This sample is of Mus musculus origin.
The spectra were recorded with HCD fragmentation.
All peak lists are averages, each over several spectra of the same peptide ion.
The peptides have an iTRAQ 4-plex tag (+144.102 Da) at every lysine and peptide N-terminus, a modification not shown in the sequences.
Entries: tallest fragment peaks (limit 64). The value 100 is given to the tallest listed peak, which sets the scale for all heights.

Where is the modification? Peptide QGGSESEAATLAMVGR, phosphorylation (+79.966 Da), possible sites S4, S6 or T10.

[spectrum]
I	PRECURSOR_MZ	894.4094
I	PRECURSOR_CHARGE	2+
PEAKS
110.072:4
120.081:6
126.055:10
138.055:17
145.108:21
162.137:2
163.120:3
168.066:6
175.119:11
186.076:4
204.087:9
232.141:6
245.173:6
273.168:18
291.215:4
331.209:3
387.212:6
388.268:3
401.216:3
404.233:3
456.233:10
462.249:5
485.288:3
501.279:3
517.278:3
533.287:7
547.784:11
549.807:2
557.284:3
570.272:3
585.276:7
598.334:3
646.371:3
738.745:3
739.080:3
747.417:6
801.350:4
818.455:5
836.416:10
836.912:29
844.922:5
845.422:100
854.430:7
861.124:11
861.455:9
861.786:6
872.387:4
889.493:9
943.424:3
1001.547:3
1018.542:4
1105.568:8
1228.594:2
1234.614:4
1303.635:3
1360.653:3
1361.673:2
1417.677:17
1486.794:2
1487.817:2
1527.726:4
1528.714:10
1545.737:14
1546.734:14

The site is S4, that is, QGGS[Phospho]ESEAATLAMVGR. What is seen for y11 at 1105.568 and y12 at 1234.614 fits S4 and does not fit S6. S4 accounts for y7 at 747.417, y9 at 889.493 and y11 at 1105.568, which T10 cannot do.

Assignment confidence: 0.99
Identified fragments: tag ion = 145.108, y1 = 175.119, y2 = 232.141, a1 = 245.173, b1 = 273.168, y3 = 331.209, b3 = 387.212, y8-17^2 = 401.216, b4-98 = 456.233, y4 = 462.249, y5 = 533.287, b5-98 = 585.276, y6 = 646.371, y7 = 747.417, b7-98 = 801.350, y8 = 818.455, precursor-98^2 = 845.422, b8-98 = 872.387, y9 = 889.493, b9-98 = 943.424, y10 = 1018.542, y11 = 1105.568, b12-98 = 1228.594, y12 = 1234.614, y13-98 = 1303.635, y14-98 = 1360.653, y14-98 iso1 = 1361.673, y15-98 = 1417.677